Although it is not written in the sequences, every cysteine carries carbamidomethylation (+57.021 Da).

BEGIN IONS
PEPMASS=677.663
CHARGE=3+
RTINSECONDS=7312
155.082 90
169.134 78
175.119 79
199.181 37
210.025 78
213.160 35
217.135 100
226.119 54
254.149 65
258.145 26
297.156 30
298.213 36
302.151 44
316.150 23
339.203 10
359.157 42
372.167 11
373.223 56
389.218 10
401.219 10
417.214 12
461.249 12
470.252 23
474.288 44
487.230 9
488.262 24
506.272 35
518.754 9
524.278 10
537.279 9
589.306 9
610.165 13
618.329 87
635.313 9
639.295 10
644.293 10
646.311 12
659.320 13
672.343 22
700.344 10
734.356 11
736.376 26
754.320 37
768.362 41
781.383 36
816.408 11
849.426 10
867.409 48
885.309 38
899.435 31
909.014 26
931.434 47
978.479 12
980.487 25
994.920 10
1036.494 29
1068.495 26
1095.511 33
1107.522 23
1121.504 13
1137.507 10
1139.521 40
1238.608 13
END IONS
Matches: no peptide assigned
Precursor neutral mass: 2029.967 Da

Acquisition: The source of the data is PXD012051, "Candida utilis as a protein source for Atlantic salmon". The sample was taken from Salmo salar. Experimental condition: material: blood plasma. Digested with trypsin. The spectra were recorded on Q Exactive.